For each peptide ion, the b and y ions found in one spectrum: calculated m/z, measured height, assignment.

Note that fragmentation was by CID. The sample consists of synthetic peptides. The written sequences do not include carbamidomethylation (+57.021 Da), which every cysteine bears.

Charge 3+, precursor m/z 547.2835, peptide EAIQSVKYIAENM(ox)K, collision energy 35
[201.087,10] = b2
[304.639,90] = y5++
[361.181,50] = y6++
[408.191,100] = y3
[442.713,70] = y7++
[460.248,30] = b8++
[506.760,60] = y8++
[516.790,130] = b9++
[529.262,60] = b5
[537.234,390] = y4
[556.294,20] = y9++
[599.810,90] = y10++
[608.271,1000] = y5
[616.830,20] = b11++
[628.330,20] = b6
[663.840,70] = y11++
[720.382,60] = y12++
[721.355,60] = y6
[747.369,10] = b13++
[756.425,10] = b7
[884.418,30] = y7
[919.488,40] = b8

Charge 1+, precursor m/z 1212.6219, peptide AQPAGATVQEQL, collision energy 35
[496.251,10] = b6
[517.262,20] = y4
[597.299,20] = b7
[616.330,10] = y5
[696.367,90] = b8
[717.378,20] = y6
[824.426,60] = b9
[845.436,50] = y8
[953.469,150] = b10
[1013.526,1000] = y10
[1081.527,220] = b11

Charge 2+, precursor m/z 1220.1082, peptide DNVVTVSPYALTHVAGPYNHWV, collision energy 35
[428.214,54] = b4
[441.224,68] = y3
[529.262,81] = b5
[555.267,54] = y4
[628.330,41] = b6
[640.812,41] = y11++
[697.354,95] = y12++
[699.357,14] = b13++
[715.362,95] = b7
[718.331,41] = y5
[732.873,41] = y13++
[748.891,27] = b14++
[784.409,595] = b15++
[812.415,95] = b8
[814.404,41] = y14++
[815.383,203] = y6
[861.446,27] = b17++
[862.931,135] = y15++
[872.405,500] = y7
[906.447,338] = y16++
[942.978,41] = b18++
[943.442,446] = y8
[955.981,149] = y17++
[975.478,81] = b9
[1000.000,41] = b19++
[1006.505,446] = y18++
[1042.510,230] = y9
[1046.515,122] = b10
[1056.039,243] = y19++
[1068.529,487] = b20++
[1105.573,149] = y20++
[1159.599,95] = b11
[1161.569,1000] = b21++
[1162.595,635] = y21++
[1179.569,351] = y10
[1260.647,41] = b12
[1280.617,351] = y11
[1393.701,284] = y12
[1397.706,149] = b13
[1464.738,230] = y13
[1496.774,459] = b14
[1567.812,554] = b15
[1624.833,203] = b16
[1627.802,81] = y14
[1721.886,14] = b17
[1724.854,986] = y15
[1811.886,946] = y16
[1884.949,68] = b18
[1910.955,108] = y17
[1998.992,122] = b19

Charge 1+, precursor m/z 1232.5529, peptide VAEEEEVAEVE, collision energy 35
[558.241,20] = b5
[687.283,80] = b6
[786.352,190] = b7
[857.389,200] = b8
[986.431,680] = b9
[1085.500,1000] = b10

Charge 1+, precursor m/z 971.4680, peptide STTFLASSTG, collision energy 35
[422.188,31] = y5
[535.272,62] = y6
[550.287,109] = b5
[621.324,266] = b6
[682.341,47] = y7
[708.356,422] = b7
[783.388,125] = y8
[795.388,328] = b8
[896.436,1000] = b9